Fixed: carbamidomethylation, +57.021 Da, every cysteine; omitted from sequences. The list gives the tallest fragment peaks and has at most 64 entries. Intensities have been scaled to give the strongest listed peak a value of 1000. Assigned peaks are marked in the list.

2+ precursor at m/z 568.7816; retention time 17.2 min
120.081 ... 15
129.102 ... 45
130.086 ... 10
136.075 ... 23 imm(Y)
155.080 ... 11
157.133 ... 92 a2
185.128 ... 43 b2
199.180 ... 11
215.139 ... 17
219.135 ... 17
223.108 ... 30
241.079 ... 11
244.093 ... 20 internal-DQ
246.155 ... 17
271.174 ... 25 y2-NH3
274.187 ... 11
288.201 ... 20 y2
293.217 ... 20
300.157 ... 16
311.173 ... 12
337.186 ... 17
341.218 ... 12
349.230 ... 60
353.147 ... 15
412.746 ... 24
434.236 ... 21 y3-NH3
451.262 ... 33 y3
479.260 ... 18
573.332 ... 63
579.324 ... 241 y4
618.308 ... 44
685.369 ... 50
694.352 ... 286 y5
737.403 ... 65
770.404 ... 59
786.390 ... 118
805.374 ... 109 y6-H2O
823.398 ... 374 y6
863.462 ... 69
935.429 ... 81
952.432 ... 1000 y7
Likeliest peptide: ALEEDQYIR
Match probability: 0.99
Also possible: none
Modifications: none; Molecular formula: C49H77N13O18; Calculated mass: 1135.5510 Da; Matched intensity: 71%; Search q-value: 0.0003; Taxon: Chlamydomonas reinhardtii; Measured neutral mass: 1135.549 Da; Order not shown by the fragments: A1-L2, I8-R9

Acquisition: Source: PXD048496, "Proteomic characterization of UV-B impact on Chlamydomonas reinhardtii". The analysed material came from Chlamydomonas reinhardtii. The study examines how UV-B exposure changes the proteome of the green alga Chlamydomonas reinhardtii, with attention to photoprotection and light-harvesting complex proteins. Cells were exposed to UV-B or kept under a UV-B-blocking filter, both under dim white light, for 16 h, in three biological replicates each. Recorded for this sample: material: cells, membrane-enriched pellet; treatment: control (UV-B blocked); time: 16 h; medium: High Salt Medium. The proteins were cleaved with trypsin. Source instrument: Q Exactive HF.